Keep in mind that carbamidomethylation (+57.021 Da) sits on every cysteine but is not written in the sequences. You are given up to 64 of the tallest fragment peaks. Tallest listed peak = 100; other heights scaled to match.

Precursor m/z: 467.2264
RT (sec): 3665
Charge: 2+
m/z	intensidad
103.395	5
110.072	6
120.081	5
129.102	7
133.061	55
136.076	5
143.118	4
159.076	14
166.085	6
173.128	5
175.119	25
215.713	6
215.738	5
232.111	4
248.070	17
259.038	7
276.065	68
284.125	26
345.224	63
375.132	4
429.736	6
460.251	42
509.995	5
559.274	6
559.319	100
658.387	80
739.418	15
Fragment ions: 175.119 (y1) | 248.070 (a2) | 276.065 (b2) | 345.224 (y3) | 375.132 (b3) | 460.251 (y4) | 559.319 (y5) | 658.387 (y6)
Candidate: DCVVDGLR, 99%
Modified residues: only the fixed ones
Formula: C37H64N12O14S
Calculated monoisotopic mass: 932.4386 Da
Explained intensity: 68%
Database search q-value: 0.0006
Precursor neutral mass: 932.438 Da
Stretches of unproven order: D1-C2, G6-L7

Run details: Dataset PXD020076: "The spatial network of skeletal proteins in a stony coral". Source species: Stylophora pistillata. Conditions of this sample: material: skeleton (cleaned skeletal powder); treatment: BS3 cross-linking; extract: EDTA-soluble skeletal organic matrix. The protease used was trypsin. Spectra from Q Exactive HF.